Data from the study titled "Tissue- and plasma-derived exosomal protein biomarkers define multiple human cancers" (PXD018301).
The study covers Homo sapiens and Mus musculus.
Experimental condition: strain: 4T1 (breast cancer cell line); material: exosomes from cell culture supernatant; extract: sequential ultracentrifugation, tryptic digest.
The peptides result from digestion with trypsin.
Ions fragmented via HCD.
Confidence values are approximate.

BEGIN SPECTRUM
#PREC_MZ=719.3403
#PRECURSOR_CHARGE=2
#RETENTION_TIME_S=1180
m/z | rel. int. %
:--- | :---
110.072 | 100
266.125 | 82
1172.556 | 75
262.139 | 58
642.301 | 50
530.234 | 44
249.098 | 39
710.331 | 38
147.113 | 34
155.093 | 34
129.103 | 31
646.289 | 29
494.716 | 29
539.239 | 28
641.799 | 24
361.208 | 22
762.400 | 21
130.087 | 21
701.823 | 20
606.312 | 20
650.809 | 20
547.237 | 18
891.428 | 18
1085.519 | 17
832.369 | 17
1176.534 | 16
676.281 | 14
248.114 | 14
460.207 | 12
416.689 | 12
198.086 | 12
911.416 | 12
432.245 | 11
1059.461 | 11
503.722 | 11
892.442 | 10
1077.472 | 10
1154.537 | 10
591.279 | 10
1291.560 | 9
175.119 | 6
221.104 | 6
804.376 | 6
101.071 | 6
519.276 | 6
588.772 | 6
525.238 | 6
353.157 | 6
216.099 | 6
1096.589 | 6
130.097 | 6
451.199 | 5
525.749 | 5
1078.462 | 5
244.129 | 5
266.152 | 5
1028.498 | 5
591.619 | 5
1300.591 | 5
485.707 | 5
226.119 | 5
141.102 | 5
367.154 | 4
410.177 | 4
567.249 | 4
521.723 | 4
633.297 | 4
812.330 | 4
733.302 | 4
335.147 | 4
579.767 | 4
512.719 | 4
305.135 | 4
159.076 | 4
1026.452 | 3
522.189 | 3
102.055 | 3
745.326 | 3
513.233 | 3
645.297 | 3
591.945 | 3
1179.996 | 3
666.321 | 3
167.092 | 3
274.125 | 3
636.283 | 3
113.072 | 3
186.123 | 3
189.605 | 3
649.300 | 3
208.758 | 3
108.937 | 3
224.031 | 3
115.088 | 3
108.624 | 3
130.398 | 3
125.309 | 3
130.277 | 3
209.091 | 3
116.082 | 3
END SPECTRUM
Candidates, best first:
- HQSGHEGVSSAVDK (99%)
Mods: none | Elemental formula: C58H92N20O23 | Explained intensity: 79% | Cleavages seen: 13 of 13 | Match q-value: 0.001 | Organism: Mus musculus | Measured neutral mass: 1436.666 Da | Cleavage: one end was not made by the enzyme | Order not fixed by the main ion series: none
Fragment ions: 101.071 (immonium Q), 102.055 (immonium E), 110.072 (immonium H), 129.103 (y1-18), 130.087 (y1-17), 147.113 (y1), 159.076 (SA internal), 198.086 (QS-18 internal), 216.099 (QS internal), 244.129 (y2-18), 248.114 (b2-18), 249.098 (b2-17), 262.139 (y2), 266.125 (b2), 335.147 (b3-18), 353.157 (b3), 361.208 (y3), 367.154 (b7^2+), 410.177 (b4), 416.689 (b8^2+), 432.245 (y4), 451.199 (b9-18^2+), 460.207 (b9^2+), 494.716 (b10-18^2+), 503.722 (b10^2+), 519.276 (y5), 530.234 (b11-18^2+), 539.239 (b11^2+), 547.237 (b5), 579.767 (b12-18^2+), 588.772 (b12^2+), 606.312 (y6), 641.799 (y13-18^2+), 642.301 (y13-17^2+), 646.289 (b13^2+), 650.809 (y13^2+), 676.281 (b6), 710.331 (precursor-18^2+), 733.302 (b7), 762.400 (y8), 804.376 (a8), 832.369 (b8), 1028.498 (y10), 1059.461 (b11-18), 1077.472 (b11), 1085.519 (y11), 1154.537 (y12-18), 1172.556 (y12), 1176.534 (b12), 1291.560 (b13)